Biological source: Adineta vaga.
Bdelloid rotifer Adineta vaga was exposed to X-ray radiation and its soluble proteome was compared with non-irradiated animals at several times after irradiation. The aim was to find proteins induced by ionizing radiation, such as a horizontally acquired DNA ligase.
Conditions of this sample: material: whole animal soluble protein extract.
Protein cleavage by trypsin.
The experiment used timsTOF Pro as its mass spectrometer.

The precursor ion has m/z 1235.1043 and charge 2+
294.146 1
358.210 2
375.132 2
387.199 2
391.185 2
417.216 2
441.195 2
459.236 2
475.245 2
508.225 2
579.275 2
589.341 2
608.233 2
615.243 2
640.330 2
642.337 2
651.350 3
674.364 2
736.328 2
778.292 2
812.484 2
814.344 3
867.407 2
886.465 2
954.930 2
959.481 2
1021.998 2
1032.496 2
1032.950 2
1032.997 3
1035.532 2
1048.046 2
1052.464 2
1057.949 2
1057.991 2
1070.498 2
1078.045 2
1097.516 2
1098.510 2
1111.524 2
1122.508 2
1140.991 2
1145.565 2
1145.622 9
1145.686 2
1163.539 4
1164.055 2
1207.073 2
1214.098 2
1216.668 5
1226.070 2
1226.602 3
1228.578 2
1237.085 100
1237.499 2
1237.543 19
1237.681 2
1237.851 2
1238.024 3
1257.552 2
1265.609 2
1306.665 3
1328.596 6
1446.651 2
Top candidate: no reliable match
Precursor neutral mass: 2468.194 Da